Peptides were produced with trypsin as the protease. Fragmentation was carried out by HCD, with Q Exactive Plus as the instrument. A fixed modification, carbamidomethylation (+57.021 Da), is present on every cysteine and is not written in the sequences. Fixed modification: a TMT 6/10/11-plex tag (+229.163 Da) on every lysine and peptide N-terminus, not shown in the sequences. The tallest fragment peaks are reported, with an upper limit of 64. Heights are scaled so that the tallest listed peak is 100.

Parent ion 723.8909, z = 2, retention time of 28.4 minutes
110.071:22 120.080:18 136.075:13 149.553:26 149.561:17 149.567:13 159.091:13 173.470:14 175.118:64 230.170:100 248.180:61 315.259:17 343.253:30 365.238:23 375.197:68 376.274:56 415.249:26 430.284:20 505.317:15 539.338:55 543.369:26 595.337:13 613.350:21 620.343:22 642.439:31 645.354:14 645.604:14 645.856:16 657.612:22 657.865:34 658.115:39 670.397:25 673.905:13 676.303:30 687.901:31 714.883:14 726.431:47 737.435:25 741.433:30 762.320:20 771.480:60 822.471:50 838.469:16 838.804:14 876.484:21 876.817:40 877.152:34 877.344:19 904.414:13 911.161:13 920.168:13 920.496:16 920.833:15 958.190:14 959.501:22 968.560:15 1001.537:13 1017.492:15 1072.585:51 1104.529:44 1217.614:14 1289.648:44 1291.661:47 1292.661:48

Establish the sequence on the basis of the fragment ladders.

The precursor at m/z 723.8909, charge 2+, has a neutral mass of 1445.767 Da.

The y ladder begins at 19.018 (water plus a proton) and is read from the C-terminus:
y1 175.118: +156.100 = R
y3 375.197: +200.079 = a gap that fits A + E (order open)
y5 676.303: +301.106 = a gap that fits D + W (order open)
y7 904.414: +228.111 = a gap that fits D + L/I, or E + V, or M + P (order open)
y8 1017.492: +113.078 = L/I
y9 1104.529: +87.037 = S
Spacing between the final y ion and MH+: 342.25 = L/I with the terminal +229.16

The b series is read from the N-terminus and starts from a proton (1.007):
b1 343.253: +342.246 = L/I with the terminal +229.16
b2 430.284: +87.031 = S
b3 543.369: +113.085 = L/I
b4 642.439: +99.070 = V
b5 771.480: +129.041 = E
b7 1072.585: +301.105 = a gap that fits D + W (order open)
Difference between MH+ less water and the last b ion: 356.18 = a stretch that the mass alone does not identify

These steps get as far as LSLVE<gap 301.105><gap 200.079>R, leaving the gaps open. L stands for leucine or isoleucine, which have the same mass.

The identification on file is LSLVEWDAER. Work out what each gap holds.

301.105 = WD (calculated 301.106)
200.079 = AE (calculated 200.080)
Peptide mass: 1445.772 Da (calculated).

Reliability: very strong, 99%
Identified fragments: imm(W) (159.091), y1 (175.118), intact tag (230.170), a1 (315.259), b1 (343.253), y3 (375.197), b2 (430.284), b3 (543.369), b4 (642.439), y5 (676.303), prec-H2O++ (714.883), b5 (771.480), y7 (904.414), y8 (1017.492), b7 (1072.585), y9 (1104.529)